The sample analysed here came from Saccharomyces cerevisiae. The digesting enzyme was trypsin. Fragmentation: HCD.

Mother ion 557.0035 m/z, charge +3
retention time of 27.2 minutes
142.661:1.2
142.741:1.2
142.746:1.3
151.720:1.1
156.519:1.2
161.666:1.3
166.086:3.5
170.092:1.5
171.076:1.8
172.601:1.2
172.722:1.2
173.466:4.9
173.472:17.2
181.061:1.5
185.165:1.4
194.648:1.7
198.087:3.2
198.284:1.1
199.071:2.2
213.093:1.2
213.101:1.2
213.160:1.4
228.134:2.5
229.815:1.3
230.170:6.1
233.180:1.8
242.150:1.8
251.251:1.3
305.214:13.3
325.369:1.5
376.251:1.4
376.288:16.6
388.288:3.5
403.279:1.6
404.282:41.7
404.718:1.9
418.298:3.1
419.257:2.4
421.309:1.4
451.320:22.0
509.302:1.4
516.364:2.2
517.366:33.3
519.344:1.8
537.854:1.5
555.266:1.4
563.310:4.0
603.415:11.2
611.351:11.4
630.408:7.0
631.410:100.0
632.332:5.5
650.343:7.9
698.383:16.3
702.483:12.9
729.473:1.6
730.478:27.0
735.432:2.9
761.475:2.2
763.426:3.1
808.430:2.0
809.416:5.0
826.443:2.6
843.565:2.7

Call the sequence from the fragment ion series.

Precursor neutral mass is 1667.989 Da (m/z 557.0035, charge state 3+).

y series read C-terminus first; origin at water plus a proton (19.018):
y1 451.320: +432.302 = K(+304.21)
y2 611.351: +160.031 = C(+57.02)
y3 698.383: +87.032 = S
y4 826.443: +128.060 = Q
Last y -> MH+ (whole peptide): 842.55 = a gap, left open

Take a proton (1.007) as the start and read the b series from the N-terminus:
b1 404.282: +403.275 = V with the terminal +304.21
b2 517.366: +113.084 = L/I
b3 631.410: +114.044 = N
b4 730.478: +99.068 = V
b5 843.565: +113.087 = L/I

Answer: the peptide is [+304.2054]-VLNVLQSC[+57.0215]K[+304.2054], with calculated mass 1667.985 Da. The mass differences alone cannot distinguish L from I.

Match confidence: near certain, 99%
Peak annotations: y1 (451.320) | y2 (611.351) | y3 (698.383) | y4 (826.443) | b1 (404.282) | b2 (517.366) | b3 (631.410) | b4 (730.478) | b5 (843.565) | y4-H2O (808.430) | y4-NH3 (809.416) | y4-H2O++ (404.718) | a1 (376.288) | a3 (603.415) | a4 (702.483) | internal-VL-CO (185.165) | internal-VL (213.160) | internal-LN (228.134) | internal-LQ (242.150) | tag ion (305.214)